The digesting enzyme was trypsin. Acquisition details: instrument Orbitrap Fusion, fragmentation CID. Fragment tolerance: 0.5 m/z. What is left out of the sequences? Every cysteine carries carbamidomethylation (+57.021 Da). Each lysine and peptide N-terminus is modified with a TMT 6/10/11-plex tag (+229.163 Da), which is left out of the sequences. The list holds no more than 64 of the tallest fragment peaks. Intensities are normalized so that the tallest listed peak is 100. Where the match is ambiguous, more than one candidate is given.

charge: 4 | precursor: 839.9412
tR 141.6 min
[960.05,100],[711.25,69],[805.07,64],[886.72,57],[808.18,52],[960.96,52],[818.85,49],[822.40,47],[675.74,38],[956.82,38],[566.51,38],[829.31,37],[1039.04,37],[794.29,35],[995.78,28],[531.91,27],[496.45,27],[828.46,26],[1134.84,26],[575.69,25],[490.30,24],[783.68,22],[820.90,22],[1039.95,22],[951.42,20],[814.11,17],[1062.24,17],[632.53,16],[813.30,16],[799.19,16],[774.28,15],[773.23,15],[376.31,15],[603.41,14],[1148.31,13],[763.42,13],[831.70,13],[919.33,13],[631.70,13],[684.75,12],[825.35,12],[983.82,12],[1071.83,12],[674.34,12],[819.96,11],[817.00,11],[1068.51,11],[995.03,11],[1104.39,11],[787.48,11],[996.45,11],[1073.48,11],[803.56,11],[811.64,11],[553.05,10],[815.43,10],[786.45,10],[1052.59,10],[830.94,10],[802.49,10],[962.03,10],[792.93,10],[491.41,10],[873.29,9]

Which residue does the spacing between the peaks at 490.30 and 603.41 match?
Observed 113.11, residue mass 113.08, matched to leucine or isoleucine (L/I).

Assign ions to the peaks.
376.31: y1 +K, 490.30: y2 +N, 603.41: y3 +I, 886.72: y11^2, 960.05: y12^2 +F, 995.78: y13^2 +A, 1039.04: y14^2 +S, 1148.31: y16^2 +SM, 674.34: b4, 1134.84: b17^2, 491.41: y2 13C

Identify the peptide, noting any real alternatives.
QSTQVM(ox)AASMSAFDPLKNQDEINK (95%)

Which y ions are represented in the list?
y1, y2, y3, y11, y12, y13, y14 and y16.